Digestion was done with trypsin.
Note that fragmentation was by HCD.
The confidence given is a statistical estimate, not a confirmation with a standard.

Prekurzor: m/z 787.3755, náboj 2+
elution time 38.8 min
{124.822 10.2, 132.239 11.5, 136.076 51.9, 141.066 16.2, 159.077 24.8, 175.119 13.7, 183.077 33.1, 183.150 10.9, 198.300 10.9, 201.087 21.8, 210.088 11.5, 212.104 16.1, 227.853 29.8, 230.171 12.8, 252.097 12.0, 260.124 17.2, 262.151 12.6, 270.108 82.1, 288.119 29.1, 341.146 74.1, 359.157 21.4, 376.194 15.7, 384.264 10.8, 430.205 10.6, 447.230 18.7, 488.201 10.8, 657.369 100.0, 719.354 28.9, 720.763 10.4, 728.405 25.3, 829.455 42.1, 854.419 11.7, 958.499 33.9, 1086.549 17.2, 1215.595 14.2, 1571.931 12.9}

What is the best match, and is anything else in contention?
(ac)-SASAEQETAPIANSR
Assignment confidence: 0.99
Lower-ranked matches: none in contention

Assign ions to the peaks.
175.119 y1 +R | 262.151 y2 +S | 376.194 y3 +N | 447.230 y4 +A | 657.369 y6 +PI | 728.405 y7 +A | 829.455 y8 +T | 958.499 y9 +E | 1086.549 y10 +Q | 1215.595 y11 +E | 201.087 b2 +(ac)-SA | 288.119 b3 +S | 359.157 b4 +A | 488.201 b5 +E | 430.205 y4-NH3 | 183.077 b2-H2O | 270.108 b3-H2O | 341.146 b4-H2O | 260.124 a3 | 141.066 internal AS-H2O | 159.077 internal AS